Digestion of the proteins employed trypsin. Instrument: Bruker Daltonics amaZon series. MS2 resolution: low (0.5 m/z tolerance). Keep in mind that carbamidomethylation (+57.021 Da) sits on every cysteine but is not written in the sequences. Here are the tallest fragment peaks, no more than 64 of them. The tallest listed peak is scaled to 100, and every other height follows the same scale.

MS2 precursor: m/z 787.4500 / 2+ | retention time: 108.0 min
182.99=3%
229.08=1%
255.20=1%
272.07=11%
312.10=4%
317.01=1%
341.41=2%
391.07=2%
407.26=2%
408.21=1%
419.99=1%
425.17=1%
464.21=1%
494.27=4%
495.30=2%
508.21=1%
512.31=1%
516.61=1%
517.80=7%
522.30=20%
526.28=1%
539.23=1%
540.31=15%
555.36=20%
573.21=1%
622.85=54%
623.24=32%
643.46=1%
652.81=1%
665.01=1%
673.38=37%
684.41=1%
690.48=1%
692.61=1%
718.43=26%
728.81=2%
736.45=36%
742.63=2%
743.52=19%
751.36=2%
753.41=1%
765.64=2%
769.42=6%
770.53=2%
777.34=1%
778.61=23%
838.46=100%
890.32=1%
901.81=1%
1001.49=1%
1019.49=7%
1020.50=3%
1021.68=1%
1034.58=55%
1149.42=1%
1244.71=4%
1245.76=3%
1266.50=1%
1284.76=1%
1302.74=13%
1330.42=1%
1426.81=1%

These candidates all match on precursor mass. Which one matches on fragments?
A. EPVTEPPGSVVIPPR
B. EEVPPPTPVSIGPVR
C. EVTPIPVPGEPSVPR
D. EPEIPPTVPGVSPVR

Option: C; peptide: EVTPIPVPGEPSVPR. Looking at matched b and y ions, we get 2 for A, 0 for B, 16 for C and 0 for D.

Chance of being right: 99%
Assigned peaks: y2 at 272.07, b3-H2O at 312.10, y10²⁺ at 517.80, b5-H2O at 522.30, b5 at 540.31, y5 at 555.36, y12²⁺ at 622.85, y13²⁺ at 673.38, y6 at 684.41, b7-H2O at 718.43, b7 at 736.45, p-H2O²⁺ at 778.61, y8 at 838.46, b10 at 1019.49, b10 iso1 at 1020.50, y10 at 1034.58, y12 at 1244.71, y12 iso1 at 1245.76, b13 at 1302.74